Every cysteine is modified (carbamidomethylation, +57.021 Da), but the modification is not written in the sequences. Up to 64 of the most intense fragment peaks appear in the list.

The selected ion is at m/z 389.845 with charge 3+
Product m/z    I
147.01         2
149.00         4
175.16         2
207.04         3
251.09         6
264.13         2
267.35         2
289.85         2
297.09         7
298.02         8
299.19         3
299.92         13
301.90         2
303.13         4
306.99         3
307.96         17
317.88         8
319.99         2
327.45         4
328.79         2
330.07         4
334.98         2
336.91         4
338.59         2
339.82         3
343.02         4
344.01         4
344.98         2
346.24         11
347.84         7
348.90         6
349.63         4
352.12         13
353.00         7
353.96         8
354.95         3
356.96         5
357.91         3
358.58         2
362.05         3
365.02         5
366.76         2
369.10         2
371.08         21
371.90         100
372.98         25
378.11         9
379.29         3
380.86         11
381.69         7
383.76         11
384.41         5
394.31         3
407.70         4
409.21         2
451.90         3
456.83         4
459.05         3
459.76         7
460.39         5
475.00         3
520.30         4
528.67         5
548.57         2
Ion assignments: y1 at 147.01; b2 at 251.09; y5++ at 307.96; y10+++ at 352.12; b8++ at 378.11; parent-H2O+++ at 383.76
Call: LHMGGGSDEHK (prob. 95%)
Modified residues: none
Chemical formula: C47H74N16O17S
Monoisotopic mass: 1166.5139 Da
Cleavages seen: 5 of 10
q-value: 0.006
Measured neutral mass: 1166.513 Da
Order taken from the database: M3-G6, S7-D8, E9-H10

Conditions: Proteolysis: trypsin. The peptide ions were fragmented by CID. Fragment tolerance: 0.5 m/z.